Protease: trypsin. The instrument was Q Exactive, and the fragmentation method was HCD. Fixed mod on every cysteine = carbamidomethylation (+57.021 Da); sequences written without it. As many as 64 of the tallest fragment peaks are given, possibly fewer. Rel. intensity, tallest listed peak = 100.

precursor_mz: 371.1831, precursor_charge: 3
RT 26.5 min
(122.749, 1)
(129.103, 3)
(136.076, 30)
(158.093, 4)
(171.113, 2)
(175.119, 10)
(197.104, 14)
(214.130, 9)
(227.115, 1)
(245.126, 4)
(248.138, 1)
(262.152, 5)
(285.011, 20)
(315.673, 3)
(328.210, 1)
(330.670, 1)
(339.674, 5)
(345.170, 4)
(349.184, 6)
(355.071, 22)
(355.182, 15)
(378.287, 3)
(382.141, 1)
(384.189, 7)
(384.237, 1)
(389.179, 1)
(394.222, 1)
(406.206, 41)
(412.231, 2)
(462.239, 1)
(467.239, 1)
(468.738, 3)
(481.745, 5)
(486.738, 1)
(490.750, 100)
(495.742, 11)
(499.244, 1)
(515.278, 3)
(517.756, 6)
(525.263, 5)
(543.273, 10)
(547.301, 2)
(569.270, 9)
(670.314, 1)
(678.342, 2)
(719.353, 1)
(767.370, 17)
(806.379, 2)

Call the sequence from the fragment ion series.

The precursor has m/z 371.1831 and charge 3+, which gives a neutral mass of 1110.527 Da.

The y series is read from the C-terminus and starts from water plus a proton (19.018):
y1 175.119: +156.101 = R
y2 262.152: +87.033 = S
y3 349.184: +87.032 = S
y4 406.206: +57.022 = G
y5 569.270: +163.064 = Y
y6 670.314: +101.044 = T
y7 767.370: +97.056 = P
The last y ion falls 344.16 short of MH+, which corresponds to unidentified residues

In the b series, reading runs from the N-terminus and begins at a proton (1.007):
b 345.170: +344.163 = unidentified residues
b 543.273: +198.103 = tentatively P + T, order unknown

Result: [gap 344.163]PTYGSSR, incomplete where a mass is shown.

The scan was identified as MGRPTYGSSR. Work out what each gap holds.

344.163 = MGR (calculated 344.163)
Its calculated mass is 1110.524 Da, and the precursor gives 1110.527.

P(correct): 0.99
Ion assignments: {"175.119": "y1", "262.152": "y2", "349.184": "y3", "406.206": "y4", "569.270": "y5", "670.314": "y6", "767.370": "y7", "384.189": "y7^2+", "462.239": "y8^2+", "490.750": "y9^2+", "345.170": "b3", "543.273": "b5", "158.093": "y1-17", "245.126": "y2-17", "389.179": "y4-17", "481.745": "y9-18^2+", "525.263": "b5-18", "515.278": "a5", "214.130": "int GR", "412.231": "int GRPT", "136.076": "imm Y"}